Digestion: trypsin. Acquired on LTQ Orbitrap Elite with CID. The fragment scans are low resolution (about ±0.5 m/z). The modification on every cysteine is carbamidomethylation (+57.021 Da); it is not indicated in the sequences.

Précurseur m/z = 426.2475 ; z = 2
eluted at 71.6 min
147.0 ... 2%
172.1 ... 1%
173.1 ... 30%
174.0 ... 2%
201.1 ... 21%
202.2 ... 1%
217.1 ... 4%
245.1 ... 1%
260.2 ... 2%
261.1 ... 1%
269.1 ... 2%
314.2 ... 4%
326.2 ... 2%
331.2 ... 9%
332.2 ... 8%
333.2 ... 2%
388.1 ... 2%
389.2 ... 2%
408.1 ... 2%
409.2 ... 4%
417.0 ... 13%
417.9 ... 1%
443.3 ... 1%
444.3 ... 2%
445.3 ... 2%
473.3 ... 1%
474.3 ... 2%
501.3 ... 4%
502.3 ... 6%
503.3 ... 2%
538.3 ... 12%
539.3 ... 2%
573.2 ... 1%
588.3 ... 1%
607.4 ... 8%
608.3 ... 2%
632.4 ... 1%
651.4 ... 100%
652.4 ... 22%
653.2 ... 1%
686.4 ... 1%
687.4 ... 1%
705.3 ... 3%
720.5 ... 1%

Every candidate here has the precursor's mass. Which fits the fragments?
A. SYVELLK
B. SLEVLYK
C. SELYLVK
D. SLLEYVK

D, i.e. SLLEYVK. Matched b and y ions by option: 4 for A, 5 for B, 3 for C and 9 for D.

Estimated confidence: 0.85
Peak annotations:
y5 651.4
a2 173.1
y5 isotope 652.4
b2 201.1
parent-H2O++ 417.0
y4 538.3
b3 314.2
y3 409.2
b6 705.3
y1 147.0
y4 isotope 539.3